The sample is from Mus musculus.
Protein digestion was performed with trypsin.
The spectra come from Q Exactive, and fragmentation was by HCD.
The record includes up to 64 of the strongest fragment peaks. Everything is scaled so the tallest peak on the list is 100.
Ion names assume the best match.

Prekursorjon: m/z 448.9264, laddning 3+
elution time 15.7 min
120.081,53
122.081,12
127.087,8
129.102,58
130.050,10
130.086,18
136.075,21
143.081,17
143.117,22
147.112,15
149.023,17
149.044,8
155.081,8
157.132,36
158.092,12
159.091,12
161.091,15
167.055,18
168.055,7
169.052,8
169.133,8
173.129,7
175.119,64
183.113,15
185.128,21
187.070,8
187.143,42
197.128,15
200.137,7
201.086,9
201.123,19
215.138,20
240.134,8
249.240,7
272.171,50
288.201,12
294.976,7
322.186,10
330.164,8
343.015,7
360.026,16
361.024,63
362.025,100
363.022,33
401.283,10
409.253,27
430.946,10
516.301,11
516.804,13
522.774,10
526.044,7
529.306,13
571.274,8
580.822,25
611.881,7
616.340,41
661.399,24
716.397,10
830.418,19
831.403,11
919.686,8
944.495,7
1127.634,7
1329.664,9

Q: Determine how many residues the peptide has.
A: The peptide is 11 residues long.

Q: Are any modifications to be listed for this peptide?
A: Negative.

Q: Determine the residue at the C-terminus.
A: That is arginine (R).

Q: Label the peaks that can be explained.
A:
  175.119 y1
  288.201 y2
  401.283 y3
  661.399 y5
  409.253 y6^2
  516.301 y8^2
  580.822 y9^2
  616.340 y10^2
  185.128 b2
  158.092 y1-NH3
  157.132 a2
  136.075 imm Y
  516.804 y8^2 isotope

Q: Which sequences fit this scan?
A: LAEVDRPYLLR
Confidence: 99%
Alternatives: n/a